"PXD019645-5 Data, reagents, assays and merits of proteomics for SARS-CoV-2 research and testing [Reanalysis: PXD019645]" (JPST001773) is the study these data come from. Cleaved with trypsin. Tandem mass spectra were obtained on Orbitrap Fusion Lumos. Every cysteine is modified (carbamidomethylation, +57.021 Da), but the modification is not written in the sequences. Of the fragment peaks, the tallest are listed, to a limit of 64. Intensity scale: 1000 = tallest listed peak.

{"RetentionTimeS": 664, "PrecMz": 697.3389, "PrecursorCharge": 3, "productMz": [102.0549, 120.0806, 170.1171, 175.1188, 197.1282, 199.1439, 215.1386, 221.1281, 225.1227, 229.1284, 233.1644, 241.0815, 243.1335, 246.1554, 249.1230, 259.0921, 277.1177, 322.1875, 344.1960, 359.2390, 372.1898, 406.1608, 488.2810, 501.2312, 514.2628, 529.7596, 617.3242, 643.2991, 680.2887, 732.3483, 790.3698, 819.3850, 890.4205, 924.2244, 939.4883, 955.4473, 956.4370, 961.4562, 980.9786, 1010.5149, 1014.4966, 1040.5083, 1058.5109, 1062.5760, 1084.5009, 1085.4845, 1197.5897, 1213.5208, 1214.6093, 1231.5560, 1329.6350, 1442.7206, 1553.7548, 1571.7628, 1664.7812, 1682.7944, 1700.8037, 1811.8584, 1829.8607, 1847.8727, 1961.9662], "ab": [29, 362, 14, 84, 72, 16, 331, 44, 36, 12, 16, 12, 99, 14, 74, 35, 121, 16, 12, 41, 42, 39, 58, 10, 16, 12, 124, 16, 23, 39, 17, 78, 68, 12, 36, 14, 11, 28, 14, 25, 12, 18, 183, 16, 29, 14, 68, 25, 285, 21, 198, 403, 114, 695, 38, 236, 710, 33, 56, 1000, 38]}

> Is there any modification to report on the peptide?
Negative.

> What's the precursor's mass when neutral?
2088.995 Da, where the mass equals 3 times (m/z − 1.00728).

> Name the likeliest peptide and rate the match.
ELFEELDRPAASDEELAR - very high, 99%

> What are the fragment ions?
a1 (102.05) | immonium F (120.08) | y1 (175.12) | a2 (215.14) | b2-H2O (225.12) | y2-NH3 (229.13) | int. EE-H2O (241.08) | b2 (243.13) | y2 (246.16) | int. FE-CO (249.12) | int. EE (259.09) | int. FE (277.12) | y3 (359.24) | b3-H2O (372.19) | int. FEE (406.16) | y4 (488.28) | b4-H2O (501.23) | int. ELDR (514.26) | y10^2 (529.76) | y5 (617.32) | y6 (732.35) | y7 (819.39) | y8 (890.42) | y9 (961.46) | y17^2 (980.98) | y10 (1058.51) | y11-NH3 (1197.59) | y11 (1214.61) | y12 (1329.64) | y13 (1442.72) | y14-H2O (1553.75) | y14 (1571.76) | y15-H2O (1682.79) | y15 (1700.80) | y16-H2O (1829.86) | y16 (1847.87)

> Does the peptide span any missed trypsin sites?
No, none.

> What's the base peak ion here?
The ion y16 accounts for m/z 1847.8727: the last 16 residues (FEELDRPAASDEELAR), charge 1+.